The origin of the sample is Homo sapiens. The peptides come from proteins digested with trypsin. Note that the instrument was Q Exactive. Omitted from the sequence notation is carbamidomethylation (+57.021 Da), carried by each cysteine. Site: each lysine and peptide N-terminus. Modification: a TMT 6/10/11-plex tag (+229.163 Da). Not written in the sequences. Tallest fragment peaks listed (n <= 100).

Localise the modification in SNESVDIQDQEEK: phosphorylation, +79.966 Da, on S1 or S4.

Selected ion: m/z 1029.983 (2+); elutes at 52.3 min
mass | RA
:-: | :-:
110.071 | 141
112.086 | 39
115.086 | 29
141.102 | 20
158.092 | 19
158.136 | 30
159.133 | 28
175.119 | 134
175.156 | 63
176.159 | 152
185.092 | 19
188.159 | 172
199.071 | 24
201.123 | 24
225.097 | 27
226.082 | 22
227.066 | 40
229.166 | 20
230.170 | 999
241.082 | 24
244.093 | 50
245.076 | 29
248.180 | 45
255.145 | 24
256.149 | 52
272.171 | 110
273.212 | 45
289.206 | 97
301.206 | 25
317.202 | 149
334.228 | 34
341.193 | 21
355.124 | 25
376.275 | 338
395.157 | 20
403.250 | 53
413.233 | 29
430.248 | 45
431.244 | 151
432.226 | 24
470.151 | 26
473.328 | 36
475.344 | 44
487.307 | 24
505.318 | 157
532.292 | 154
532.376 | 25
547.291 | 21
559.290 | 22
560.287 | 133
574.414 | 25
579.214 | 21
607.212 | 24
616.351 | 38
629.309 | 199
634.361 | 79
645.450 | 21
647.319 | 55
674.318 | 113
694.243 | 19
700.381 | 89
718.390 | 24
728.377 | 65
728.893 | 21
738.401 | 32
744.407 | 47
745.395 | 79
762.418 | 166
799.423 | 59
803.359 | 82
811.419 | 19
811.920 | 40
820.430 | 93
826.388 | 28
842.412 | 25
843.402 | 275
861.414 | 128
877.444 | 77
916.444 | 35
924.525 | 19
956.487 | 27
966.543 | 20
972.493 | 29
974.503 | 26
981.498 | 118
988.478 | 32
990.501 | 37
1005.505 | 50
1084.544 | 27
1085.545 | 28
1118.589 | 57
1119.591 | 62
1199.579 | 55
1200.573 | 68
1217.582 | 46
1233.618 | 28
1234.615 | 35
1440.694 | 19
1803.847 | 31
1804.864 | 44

It sits on S4: SNES[Phospho]VDIQDQEEK. Judged by b1 at 317.202, b2 at 431.244 and b3 at 560.287, the fit is to S4 and not to S1.

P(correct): 99%
Peak annotations: 230.170 = intact tag | 289.206 = a1 | 317.202 = b1 | 376.275 = y1 | 403.250 = a2 | 413.233 = b2-H2O | 431.244 = b2 | 487.307 = y2-H2O | 505.318 = y2 | 532.292 = a3 | 560.287 = b3 | 616.351 = y3-H2O | 629.309 = b4-H3PO4 | 634.361 = y3 | 728.377 = b5-H3PO4 | 744.407 = y4-H2O | 745.395 = y4-NH3 | 762.418 = y4 | 843.402 = b6-H3PO4 | 877.444 = y5 | 956.487 = b7-H3PO4 | 988.478 = y6-NH3 | 1005.505 = y6 | 1084.544 = b8-H3PO4 | 1085.545 = b8-H3PO4 13C | 1118.589 = y7 | 1119.591 = y7 13C | 1199.579 = b9-H3PO4 | 1200.573 = b9-H3PO4 13C | 1233.618 = y8 | 1234.615 = y8 13C